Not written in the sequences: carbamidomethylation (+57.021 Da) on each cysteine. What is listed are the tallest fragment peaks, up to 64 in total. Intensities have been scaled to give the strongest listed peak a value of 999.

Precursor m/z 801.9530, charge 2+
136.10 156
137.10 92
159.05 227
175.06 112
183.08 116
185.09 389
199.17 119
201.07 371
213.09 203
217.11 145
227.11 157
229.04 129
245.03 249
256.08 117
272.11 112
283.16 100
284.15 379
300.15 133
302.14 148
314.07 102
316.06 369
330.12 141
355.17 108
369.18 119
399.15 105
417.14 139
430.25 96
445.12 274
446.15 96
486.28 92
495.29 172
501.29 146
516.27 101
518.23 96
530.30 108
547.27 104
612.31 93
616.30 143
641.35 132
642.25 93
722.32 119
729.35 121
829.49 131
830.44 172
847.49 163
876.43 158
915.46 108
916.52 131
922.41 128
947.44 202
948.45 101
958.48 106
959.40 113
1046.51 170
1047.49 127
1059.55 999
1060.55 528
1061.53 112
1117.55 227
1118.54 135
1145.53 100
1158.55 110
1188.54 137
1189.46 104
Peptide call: TTVLAAVAFLDAFQK[Label:13C(6)15N(2)]
How sure: very strong
Precursor mass error: +0.4 ppm | Bonds covered: 11 of 14 | Protein's organism: Homo sapiens | Measured neutral mass: 1601.891 Da | Order taken from the database: T1-V3, Q14-K15
Identified fragments: b2-H2O 185.09 | b3-H2O 284.15 | y10 1117.55 | y8 947.44 | y9 1046.51 | y7 876.43 | b3 302.14 | y4 501.29 | y5 616.30 | y11 1188.54 | y10 isotope 1118.54 | y9 isotope 1047.49 | y6 729.35 | a2 175.06 | y11 isotope 1189.46 | y8 isotope 948.45 | y2 283.16 | y3 430.25 | b5 486.28

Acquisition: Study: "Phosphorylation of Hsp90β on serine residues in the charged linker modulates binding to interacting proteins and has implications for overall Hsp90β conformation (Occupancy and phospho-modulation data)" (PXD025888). Sample from Homo sapiens. Instrument: Orbitrap Fusion. Fragment tolerance: 0.5 m/z.